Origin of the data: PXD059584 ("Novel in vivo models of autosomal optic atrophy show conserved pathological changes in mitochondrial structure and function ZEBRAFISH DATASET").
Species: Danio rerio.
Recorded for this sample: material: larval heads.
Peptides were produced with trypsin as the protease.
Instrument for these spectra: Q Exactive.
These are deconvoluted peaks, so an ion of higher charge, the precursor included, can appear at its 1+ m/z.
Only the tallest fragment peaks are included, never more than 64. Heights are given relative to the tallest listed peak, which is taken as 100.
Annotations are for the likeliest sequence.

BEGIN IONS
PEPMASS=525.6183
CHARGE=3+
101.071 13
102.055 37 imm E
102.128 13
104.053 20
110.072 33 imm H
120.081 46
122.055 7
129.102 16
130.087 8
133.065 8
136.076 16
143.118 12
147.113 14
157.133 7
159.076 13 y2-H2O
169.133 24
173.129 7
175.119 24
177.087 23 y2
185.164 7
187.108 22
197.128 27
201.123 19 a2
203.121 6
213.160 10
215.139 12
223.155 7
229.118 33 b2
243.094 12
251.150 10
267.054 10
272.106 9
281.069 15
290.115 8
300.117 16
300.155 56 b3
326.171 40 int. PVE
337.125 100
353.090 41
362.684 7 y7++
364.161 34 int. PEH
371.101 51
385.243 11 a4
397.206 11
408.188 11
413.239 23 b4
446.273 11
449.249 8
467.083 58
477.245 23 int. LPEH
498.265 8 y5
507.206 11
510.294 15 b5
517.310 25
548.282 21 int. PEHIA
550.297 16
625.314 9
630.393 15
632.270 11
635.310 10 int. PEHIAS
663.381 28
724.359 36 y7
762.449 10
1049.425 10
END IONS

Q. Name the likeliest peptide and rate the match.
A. VEALPVELPEHIASA
Posterior probability: 0.99
Other contenders: none in contention

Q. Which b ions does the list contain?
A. b2, b3, b4 and b5.

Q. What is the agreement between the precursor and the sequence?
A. The expected m/z is 525.6190, making the error -1.3 ppm.